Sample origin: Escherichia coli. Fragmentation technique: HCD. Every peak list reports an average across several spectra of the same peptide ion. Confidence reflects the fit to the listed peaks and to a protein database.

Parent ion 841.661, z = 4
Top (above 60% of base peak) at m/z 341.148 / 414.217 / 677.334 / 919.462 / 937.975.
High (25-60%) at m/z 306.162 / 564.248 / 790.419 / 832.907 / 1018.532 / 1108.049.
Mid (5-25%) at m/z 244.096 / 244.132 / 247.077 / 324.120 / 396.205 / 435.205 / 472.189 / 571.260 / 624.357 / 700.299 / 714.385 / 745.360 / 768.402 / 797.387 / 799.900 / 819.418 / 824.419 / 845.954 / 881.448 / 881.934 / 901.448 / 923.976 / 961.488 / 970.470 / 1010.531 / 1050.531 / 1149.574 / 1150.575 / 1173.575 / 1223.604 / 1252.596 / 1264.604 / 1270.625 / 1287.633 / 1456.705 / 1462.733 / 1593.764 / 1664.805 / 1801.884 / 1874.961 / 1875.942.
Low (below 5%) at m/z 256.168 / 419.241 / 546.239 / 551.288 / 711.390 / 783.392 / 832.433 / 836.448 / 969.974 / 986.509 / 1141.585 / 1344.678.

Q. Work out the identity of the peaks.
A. 306.162 (y_2 +MR), 435.205 (y_3 +E), 564.248 (y_4 +E), 677.334 (y_5 +I), 790.419 (y_6 +L), 919.462 (y_7 +E), 1018.532 (y_8 +V), 1149.574 (y_9 +M), 1264.604 (y_10 +D), 745.360 (y_12 2+ +PQ), 414.217 (b_3 +LYH), 624.357 (b_5 +PI), 711.390 (b_6 +S), 1010.531 (b_9 +GIE), 1141.585 (b_10 +M), 1270.625 (b_11 +E), 1456.705 (b_12 +W), 1593.764 (b_13 +H), 797.387 (b_13 2+), 1664.805 (b_14 +A), 832.907 (b_14 2+), 937.975 (b_16 2+ +PI), 986.509 (b_17 2+ +P), 1050.531 (b_18 2+ +Q), 1108.049 (b_19 2+ +D), 1173.575 (b_20 2+ +M), 1287.633 (b_22 2+ +VE), 546.239 (y_4-H2O), 901.448 (y_7-H2O), 396.205 (b_3-H2O), 244.096 (internal-QD), 247.077 (internal-DM), 341.148 (internal-PQD), 419.241 (internal-HAPI), 472.189 (internal-PQDM), 551.288 (internal-PIPQD), 571.260 (internal-PQDMV), 700.299 (internal-PQDMVE), 1150.575 (y_9 isotope)

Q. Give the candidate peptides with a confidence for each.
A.
1) LYHPISGIEMEWHAPIPQDMVELIEEMR 99%

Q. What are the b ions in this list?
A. b3, b5, b6, b9, b10, b11, b12, b13, b14, b16, b17, b18, b19, b20 and b22.

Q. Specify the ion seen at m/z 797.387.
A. m/z 797.387, ion b_13 2+, the first 13 residues (LYHPISGIEMEWH), charge 2+.

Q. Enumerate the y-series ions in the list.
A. y2, y3, y4, y5, y6, y7, y8, y9, y10 and y12.